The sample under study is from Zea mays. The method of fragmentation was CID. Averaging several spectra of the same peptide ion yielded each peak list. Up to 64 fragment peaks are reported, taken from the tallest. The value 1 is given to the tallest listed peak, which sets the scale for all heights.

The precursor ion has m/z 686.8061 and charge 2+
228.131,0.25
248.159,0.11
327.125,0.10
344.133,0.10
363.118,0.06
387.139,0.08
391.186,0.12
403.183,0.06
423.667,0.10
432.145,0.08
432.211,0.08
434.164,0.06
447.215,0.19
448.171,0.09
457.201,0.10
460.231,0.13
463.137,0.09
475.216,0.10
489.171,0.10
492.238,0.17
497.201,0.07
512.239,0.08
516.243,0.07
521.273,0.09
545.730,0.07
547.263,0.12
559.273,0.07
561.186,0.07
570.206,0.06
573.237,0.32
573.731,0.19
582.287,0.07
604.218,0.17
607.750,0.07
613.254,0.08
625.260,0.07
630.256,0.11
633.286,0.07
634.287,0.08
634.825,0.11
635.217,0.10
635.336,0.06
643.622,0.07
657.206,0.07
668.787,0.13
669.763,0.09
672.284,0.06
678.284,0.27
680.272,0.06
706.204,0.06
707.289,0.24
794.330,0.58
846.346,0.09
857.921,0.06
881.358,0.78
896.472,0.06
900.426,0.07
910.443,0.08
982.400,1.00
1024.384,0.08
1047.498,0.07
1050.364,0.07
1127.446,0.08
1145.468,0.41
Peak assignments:
- 248.159: y2+ +TK
- 460.231: y4+ +PD
- 547.263: y5+ +S
- 707.289: y6+ +C[+57.0215]
- 794.330: y7+ +S
- 881.358: y8+ +S
- 982.400: y9+ +T
- 1145.468: y10+ +Y
- 573.237: y10++
- 630.256: y11++ +N
- 228.131: b2+ +LN
- 391.186: b3+ +Y
- 492.238: b4+ +T
- 1127.446: y10-H2O+
- 475.216: b4-NH3+
- 678.284: parent-NH3++
- 432.145: int. SC[+57.0215]SP
- 573.731: y10++ 13C
ID: LNYTSSC[+57.0215]SPDTK
P(correct): 99%
Formula: C56H89N15O23S | Monoisotopic mass: 1371.5976 Da | Share of listed intensity explained: 57% | Residues the ladder does not order: P9-D10, T11-K12